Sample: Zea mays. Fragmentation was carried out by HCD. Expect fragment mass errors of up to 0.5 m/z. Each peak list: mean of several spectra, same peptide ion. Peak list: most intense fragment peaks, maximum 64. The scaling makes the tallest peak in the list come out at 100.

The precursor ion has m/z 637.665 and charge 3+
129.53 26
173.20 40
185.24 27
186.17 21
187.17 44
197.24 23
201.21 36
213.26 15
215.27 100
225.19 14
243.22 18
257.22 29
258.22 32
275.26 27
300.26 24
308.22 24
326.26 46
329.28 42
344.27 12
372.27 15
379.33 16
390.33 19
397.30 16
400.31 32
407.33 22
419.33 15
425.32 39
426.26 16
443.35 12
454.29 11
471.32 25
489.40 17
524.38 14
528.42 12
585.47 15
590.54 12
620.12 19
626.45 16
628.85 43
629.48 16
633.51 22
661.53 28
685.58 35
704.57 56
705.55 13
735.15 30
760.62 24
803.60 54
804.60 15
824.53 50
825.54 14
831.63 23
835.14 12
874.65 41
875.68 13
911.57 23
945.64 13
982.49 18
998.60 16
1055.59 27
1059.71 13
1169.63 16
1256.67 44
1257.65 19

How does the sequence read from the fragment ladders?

Precursor m/z 637.665, charge 3+, neutral mass 1909.973 Da.

y ladder as read from the C-terminus, with water plus a proton (19.018) as the base:
y2 275.26: +256.24 = a gap consistent with K/Q + K/Q
y3 390.33: +115.07 = D
y4 489.40: +99.07 = V
y5 626.45: +137.05 = H
y7 824.53: +198.08 = a gap that may be P + T, or V + V (this step gives no order)
y8 911.57: +87.04 = S
y9 998.60: +87.03 = S
y10 1055.59: +56.99 = G
y11 1169.63: +114.04 = N
y12 1256.67: +87.04 = S
Subtracting the last y ion from MH+: 654.31 = an unassigned stretch

b ions, from the N-terminus, starting at a proton (1.007):
b2 243.22: +242.21 = a gap that may be E + L/I, or K/Q + N (this step gives no order)
b3 344.27: +101.05 = T
b4 443.35: +99.08 = V

b 443.35 plus y 1256.67 differs from the neutral mass plus two protons by 211.97 = a gap that may be D + P, or L/I + V (this step gives no order)

Partial sequence: [242.21 Da]TV[211.97 Da]SNGSS[198.08 Da]HVD[256.24 Da].

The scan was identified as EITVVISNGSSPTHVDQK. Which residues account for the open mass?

- EI: calculated 242.127, observed 242.21
- VI: calculated 212.152, observed 211.97
- PT: calculated 198.100, observed 198.08
- QK: calculated 256.154, observed 256.24
The peptide's calculated mass is 1909.975 Da.

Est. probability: 99%
Fragment assignments:
y2	275.26
y3	390.33
y4	489.40
y5	626.45
y7	824.53
y8	911.57
y9	998.60
y10	1055.59
y10^2	528.42
y11	1169.63
y11^2	585.47
y12	1256.67
y12^2	628.85
y13^2	685.58
y14^2	735.15
y16^2	835.14
b2	243.22
b3	344.27
b4	443.35
y2-H2O	257.22
y4-H2O	471.32
b2-H2O	225.19
b3-H2O	326.26
b4-H2O	425.32
b5-H2O	524.38
a2	215.27
y7+i	825.54
y12+i	1257.65